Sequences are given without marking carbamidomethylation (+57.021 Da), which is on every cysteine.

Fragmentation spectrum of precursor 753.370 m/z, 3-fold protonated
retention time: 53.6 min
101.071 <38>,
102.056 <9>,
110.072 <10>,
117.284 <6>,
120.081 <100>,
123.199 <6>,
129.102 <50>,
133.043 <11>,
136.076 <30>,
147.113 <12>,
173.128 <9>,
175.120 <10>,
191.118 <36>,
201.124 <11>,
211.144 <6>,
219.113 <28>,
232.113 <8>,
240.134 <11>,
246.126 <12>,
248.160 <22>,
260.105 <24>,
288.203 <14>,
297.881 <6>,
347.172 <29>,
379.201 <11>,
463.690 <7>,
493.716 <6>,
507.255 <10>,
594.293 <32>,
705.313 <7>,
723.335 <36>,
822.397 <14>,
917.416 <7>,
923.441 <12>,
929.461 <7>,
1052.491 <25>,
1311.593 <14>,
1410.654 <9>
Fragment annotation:
| m/z | ion |
|---|---|
| 147.113 | y1 +K |
| 248.160 | y2 +T |
| 379.201 | y3 +M |
| 507.255 | y5 +GA |
| 594.293 | y6 +S |
| 723.335 | y7 +E |
| 822.397 | y8 +V |
| 923.441 | y9 +T |
| 1052.491 | y10 +E |
| 1311.593 | y12 +CV |
| 1410.654 | y13 +V |
| 219.113 | b2 +FA |
| 347.172 | b3 +Q |
| 129.102 | y1-H2O |
| 191.118 | a2 |
| 173.128 | int(TV-CO) |
| 201.124 | int(TV) |
| 232.113 | int(QM-CO) |
| 260.105 | int(QM) |
| 101.071 | imm(Q) |
| 102.056 | imm(E) |
| 120.081 | imm(F) |
| 133.043 | imm(C(cam)) |
Candidate: FAQMLEKVCVETVESGAMTK - very high, 99%
Modifications: only the fixed ones; Formula: C96H160N24O32S3; Intensity explained: 79%; Cleavages seen: 13 of 19; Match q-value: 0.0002; Protein's organism: Homo sapiens; Precursor neutral mass: 2257.088 Da; Order not fixed by the main ion series: F1-A2, M4-K7, C9-V10, G16-A17

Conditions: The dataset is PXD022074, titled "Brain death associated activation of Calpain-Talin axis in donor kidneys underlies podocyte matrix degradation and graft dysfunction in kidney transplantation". The sample material stems from Homo sapiens. The protease used was trypsin. Instrument | Q Exactive HF.